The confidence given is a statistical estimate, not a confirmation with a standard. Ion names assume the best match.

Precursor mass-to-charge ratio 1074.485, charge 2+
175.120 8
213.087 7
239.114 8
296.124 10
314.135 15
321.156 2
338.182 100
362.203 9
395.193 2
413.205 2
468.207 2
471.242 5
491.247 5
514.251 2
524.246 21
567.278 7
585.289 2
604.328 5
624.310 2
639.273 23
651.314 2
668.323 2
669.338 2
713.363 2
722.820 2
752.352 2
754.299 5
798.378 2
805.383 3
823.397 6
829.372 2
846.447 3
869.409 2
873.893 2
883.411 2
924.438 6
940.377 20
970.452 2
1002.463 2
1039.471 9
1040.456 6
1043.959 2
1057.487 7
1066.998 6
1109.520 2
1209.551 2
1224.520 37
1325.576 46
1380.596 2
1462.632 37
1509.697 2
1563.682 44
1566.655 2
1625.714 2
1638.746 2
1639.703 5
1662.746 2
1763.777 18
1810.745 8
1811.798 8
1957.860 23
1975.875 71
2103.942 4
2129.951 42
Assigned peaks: 175.120 y1 +R, 338.182 y2 +Y, 524.246 y4 +AD, 639.273 y5 +D, 754.299 y6 +D, 940.377 y7 +W, 1224.520 y10 +GQV, 1325.576 y11 +T, 1462.632 y12 +H, 1563.682 y13 +T, 1662.746 y14 +V, 1975.875 y17 +PDT, 585.289 b6, 823.397 b8 +TH, 924.438 b9 +T, 1109.520 b11 +GQ, 1509.697 b14 +VWD, 321.156 y2-NH3, 722.820 y12-H2O^2+, 873.893 y15-NH3^2+, 1957.860 y17-H2O, 468.207 b5-H2O, 567.278 b6-H2O, 668.323 b7-H2O, 805.383 b8-H2O, 213.087 int PD, 239.114 int TH, 296.124 int TPD-H2O, 314.135 int TPD, 413.205 int PDTV, 514.251 int PDTVT
Top candidate: ATPDTVTHTGQVWDDADYR (prob. 99%)
Formula: C92H134N26O34
Calculated monoisotopic mass: 2146.9556 Da
Intensity explained: 75%
Bond coverage: 13 of 18
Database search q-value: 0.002
Source protein: Complex I-13kD-A (NEMVEDRAFT_v1g90763, A7RRE7)
Measured neutral mass: 2146.955 Da
Residues the ladder does not order: A1-T2, P3-T5, G10-Q11, A16-D17

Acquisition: This one is from Nematostella vectensis. The proteins underwent trypsin digestion. The instrument was Q Exactive. Fragment peaks have been charge-reduced to 1+ wherever their charge could be determined.